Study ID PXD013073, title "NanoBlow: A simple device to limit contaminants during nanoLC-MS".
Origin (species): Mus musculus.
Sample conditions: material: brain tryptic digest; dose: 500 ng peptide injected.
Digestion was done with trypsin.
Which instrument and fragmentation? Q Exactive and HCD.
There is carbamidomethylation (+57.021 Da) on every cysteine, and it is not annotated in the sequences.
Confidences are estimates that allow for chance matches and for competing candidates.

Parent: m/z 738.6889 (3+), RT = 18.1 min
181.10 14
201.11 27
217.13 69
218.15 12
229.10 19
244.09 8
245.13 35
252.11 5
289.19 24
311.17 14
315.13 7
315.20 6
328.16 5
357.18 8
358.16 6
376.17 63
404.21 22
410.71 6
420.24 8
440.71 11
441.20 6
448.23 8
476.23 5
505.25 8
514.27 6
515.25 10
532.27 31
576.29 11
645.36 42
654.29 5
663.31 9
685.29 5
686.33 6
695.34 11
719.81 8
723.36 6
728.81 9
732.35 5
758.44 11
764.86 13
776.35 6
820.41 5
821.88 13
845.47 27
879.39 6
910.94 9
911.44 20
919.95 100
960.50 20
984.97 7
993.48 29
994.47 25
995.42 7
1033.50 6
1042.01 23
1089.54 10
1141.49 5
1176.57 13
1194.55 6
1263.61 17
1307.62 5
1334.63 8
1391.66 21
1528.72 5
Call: MPFPVNHGASSEDSLLQDAAK
ID confidence: 99%
Modified residues: none | Calculated mass: 2213.0423 Da | Share of listed intensity explained: 86% | Protein match: Ubiquitin carboxyl-terminal hydrolase isozyme L1 (Uchl1, Q9R0P9) | Taxon: Mus musculus | Measured neutral mass: 2213.045 Da | Residues the ladder does not order: P4-V5, A20-K21
Fragment matches: 919.95 -> y18++, 217.13 -> PF-CO internal, 376.17 -> b3, 645.36 -> y6, 245.13 -> PF internal, 532.27 -> y5, 993.48 -> y19++, 201.11 -> a2, 845.47 -> y8, 289.19 -> y3, 1042.01 -> y20++, 404.21 -> y4, 1391.66 -> y14, 911.44 -> y18-NH3++, 960.50 -> y9, 229.10 -> b2, 1263.61 -> y12, 311.17 -> PVN internal, 821.88 -> y16++, 1176.57 -> y11, 764.86 -> y15++, 218.15 -> y2, 440.71 -> b8++, 576.29 -> PVNHGA internal, 758.44 -> y7, 515.25 -> y5-NH3, 1089.54 -> y10, 728.81 -> b14++, 910.94 -> y18-H2O++, 505.25 -> PVNHG internal, 448.23 -> PVNH internal, 1334.63 -> y13, 719.81 -> b14-H2O++, 244.09 -> QD internal, 357.18 -> LQD internal, 315.13 -> QDA internal, 984.97 -> y19-NH3++, 358.16 -> b3-H2O, 686.33 -> b6, 776.35 -> b15-H2O++, 1033.50 -> y20-NH3++, 514.27 -> y5-H2O, 476.23 -> b9++, 252.11 -> NH internal, 1528.72 -> y15, 685.29 -> b13++